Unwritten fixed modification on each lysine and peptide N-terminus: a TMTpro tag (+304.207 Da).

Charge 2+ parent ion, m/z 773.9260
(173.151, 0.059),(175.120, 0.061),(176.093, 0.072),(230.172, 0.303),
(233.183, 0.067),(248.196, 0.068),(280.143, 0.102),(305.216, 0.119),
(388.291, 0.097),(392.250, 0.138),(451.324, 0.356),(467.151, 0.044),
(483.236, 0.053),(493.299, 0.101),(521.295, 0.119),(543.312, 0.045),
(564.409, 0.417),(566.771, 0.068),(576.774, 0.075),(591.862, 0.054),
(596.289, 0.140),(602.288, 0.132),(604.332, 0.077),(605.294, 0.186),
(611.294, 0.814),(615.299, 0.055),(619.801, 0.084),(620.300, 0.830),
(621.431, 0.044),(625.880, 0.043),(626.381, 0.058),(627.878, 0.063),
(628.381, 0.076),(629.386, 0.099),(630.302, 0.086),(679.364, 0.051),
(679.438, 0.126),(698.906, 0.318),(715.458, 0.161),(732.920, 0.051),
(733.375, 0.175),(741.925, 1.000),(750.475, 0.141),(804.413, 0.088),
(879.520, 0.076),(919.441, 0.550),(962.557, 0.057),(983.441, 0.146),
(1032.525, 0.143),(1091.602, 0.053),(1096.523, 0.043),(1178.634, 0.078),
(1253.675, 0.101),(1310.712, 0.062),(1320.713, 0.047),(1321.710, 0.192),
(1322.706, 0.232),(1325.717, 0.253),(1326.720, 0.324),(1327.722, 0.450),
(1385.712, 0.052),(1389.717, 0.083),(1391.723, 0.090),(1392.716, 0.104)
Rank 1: SEM(ox)EADIK, 99%
Elemental formula: C53[13C]14H113N11[15N]4O23S | Precursor error: +10.9 ppm | Explained intensity: 38% | Bonds covered: 7 of 7 | Protein match: Protein PALS2 (Pals2, Q9JLB0) | Precursor neutral mass: 1545.837 Da
Peaks accounted for:
741.925	p-CH4SO++
919.441	b6-CH4SO
564.409	y2
451.324	y1
733.375	b4-CH4SO
983.441	b6
1032.525	b7-CH4SO
750.475	y4
392.250	b1
679.438	y3
521.295	b2
305.216	whole tag
493.299	a2
804.413	b5-CH4SO
604.332	b3-CH4SO
879.520	y5
962.557	y6-CH4SO
1091.602	y7-CH4SO
1096.523	b7

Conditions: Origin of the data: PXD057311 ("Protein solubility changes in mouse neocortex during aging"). Organism of origin: Mus musculus. Neocortex tissue fractions run on short gels, in-gel trypsin digestion, TMT 18-plex labelling, pooling, basic pH reverse phase fractionation, nano C18 LC-MS/MS (90 min gradient) in data-dependent HCD mode on an Orbitrap. Sample details: run type: fraction series; material: neocortex; fraction: basic pH fraction 42. For digestion, trypsin was used. MS instrument: Orbitrap Exploris 480 | fragmentation: HCD.